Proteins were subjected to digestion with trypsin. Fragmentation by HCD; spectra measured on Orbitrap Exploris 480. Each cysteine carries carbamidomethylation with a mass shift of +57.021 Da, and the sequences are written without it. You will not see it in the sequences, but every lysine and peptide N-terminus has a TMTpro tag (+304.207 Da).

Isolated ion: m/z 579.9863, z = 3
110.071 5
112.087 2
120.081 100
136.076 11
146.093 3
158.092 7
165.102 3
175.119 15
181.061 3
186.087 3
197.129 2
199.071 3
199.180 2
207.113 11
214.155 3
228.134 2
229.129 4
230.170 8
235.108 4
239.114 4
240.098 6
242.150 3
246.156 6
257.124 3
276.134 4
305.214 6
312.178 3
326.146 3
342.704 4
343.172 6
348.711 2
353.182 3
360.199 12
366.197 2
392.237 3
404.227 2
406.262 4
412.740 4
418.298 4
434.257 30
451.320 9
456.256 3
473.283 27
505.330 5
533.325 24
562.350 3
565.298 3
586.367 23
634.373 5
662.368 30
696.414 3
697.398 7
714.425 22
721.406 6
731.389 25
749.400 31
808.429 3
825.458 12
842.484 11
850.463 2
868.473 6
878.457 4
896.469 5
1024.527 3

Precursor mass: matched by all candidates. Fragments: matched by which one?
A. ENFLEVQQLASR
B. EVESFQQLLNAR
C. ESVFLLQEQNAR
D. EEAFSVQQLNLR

The answer is B.

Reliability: 99%
Identified fragments: R-NH3 immonium = 112.087 | F immonium = 120.081 | y1-NH3 = 158.092 | y1 = 175.119 | internal NA = 186.087 | internal SF-CO = 207.113 | internal QL-CO = 214.155 | internal LN = 228.134 | y2-NH3 = 229.129 | internal SF = 235.108 | internal QL = 242.150 | y2 = 246.156 | internal QQ = 257.124 | internal FQ = 276.134 | tag ion = 305.214 | y3-NH3 = 343.172 | y3 = 360.199 | a1 = 406.262 | b1 = 434.257 | y4-NH3 = 456.256 | y4 = 473.283 | a2 = 505.330 | b2 = 533.325 | y5 = 586.367 | a3 = 634.373 | b3 = 662.368 | y6-NH3 = 697.398 | y6 = 714.425 | a4 = 721.406 | b4-H2O = 731.389 | b4 = 749.400 | y7-NH3 = 825.458 | y7 = 842.484 | a5 = 868.473 | b5-H2O = 878.457 | b5 = 896.469 | b6 = 1024.527